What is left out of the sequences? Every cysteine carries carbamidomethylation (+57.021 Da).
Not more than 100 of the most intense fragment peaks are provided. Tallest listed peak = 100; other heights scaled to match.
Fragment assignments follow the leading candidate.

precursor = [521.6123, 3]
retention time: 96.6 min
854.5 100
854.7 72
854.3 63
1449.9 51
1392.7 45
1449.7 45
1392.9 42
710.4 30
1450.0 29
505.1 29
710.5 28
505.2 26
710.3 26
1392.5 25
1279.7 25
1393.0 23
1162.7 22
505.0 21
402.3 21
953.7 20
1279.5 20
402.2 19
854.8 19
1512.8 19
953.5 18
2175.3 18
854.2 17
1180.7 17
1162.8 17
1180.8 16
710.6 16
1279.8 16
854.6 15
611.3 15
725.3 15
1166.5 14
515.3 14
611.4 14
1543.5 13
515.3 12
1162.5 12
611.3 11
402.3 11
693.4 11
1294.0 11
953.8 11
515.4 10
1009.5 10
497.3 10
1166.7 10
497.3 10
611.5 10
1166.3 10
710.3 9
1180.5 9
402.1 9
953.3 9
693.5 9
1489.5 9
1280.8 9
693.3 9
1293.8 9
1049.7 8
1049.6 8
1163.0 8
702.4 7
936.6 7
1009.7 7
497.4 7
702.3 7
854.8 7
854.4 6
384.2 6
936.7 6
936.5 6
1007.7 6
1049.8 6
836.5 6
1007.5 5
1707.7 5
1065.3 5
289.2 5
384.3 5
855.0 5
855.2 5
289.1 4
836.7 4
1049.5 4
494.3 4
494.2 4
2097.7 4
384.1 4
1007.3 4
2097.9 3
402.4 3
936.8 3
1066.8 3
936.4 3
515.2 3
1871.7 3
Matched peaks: nothing assigned
Plausible peptides: no reliable match
Precursor neutral mass: 1561.815 Da

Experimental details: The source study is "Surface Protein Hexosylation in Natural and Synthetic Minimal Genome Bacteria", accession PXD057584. The study covers Mycoplasmoides genitalium G37 and Mycoplasma mycoides subsp. capri str. GM12. The study tests whether the surface protein hexosylation system, which uses hexoses cleaved from exogenous oligosaccharides, is conserved in minimal-genome mycoplasmas, including the synthetic minimal bacterium JCVI-Syn3A. Membrane-enriched proteins were digested and analysed by LC-MS/MS to find hexosylated peptides and sites. Sample details: strain: JCVI-Syn3A; material: membrane-enriched cell fraction; genotype: synthetic minimal genome; medium: SP4 medium with 3 mg/mL maltose; time: stationary phase; extract: trypsin/Lys-C digest, C18 cleanup. Proteolysis was carried out with trypsin. Spectra from LTQ Orbitrap Velos Pro. Fragment m/z values are accurate only to about 0.5.